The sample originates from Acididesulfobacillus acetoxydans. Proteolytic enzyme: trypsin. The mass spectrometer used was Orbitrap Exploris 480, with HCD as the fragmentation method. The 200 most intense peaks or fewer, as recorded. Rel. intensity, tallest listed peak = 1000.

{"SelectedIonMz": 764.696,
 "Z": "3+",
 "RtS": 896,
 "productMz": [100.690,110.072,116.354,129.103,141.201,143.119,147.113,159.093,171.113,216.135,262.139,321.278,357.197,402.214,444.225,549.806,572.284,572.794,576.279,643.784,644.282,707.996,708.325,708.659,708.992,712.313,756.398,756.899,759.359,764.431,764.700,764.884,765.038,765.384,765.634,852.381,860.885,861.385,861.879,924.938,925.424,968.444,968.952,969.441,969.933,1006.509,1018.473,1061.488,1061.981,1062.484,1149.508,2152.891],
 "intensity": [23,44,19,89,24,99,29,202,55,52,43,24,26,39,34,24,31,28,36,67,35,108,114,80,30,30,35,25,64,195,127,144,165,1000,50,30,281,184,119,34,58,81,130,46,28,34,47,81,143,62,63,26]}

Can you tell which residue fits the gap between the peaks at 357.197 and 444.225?
Measured gap 87.028 versus residue mass 87.032: a match to serine (S).

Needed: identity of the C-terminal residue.
Lysine (K)

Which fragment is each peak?
y1 +K = 147.113 | y2 +D = 262.139 | y4 +WQ = 576.279 | y8 = 1018.473 | y9 +M = 1149.508 | y10^2+ +H = 643.784 | y11^2+ +H = 712.313 | y14^2+ +PAE = 860.885 | y15^2+ +K = 924.938 | y16^2+ +S = 968.444 | y17^2+ +W = 1061.488 | y17^3+ = 707.996 | b2 +AV = 171.113 | b3 +W = 357.197 | b4 +S = 444.225 | b9 = 1006.509 | b10^2+ +H = 572.284 | b13^2+ +MNE = 759.359 | y1-18 = 129.103 | y14-17^2+ = 852.381 | a2 = 143.119 | SK internal = 216.135 | WSK internal = 402.214 | immonium H = 110.072 | immonium W = 159.093 | y10^2+ 13C = 644.282 | y17^3+ 13C = 708.325 | y17^3+ 13C2 = 708.659 | y17^3+ 13C3 = 708.992 | y14^2+ 13C = 861.385 | y16^2+ 13C = 968.952 | y17^2+ 13C = 1061.981 | y17^2+ 13C2 = 1062.484

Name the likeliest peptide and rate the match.
AVWSKPAEHHMNEQAWQDK
Estimated probability: 99%
Other possibilities: -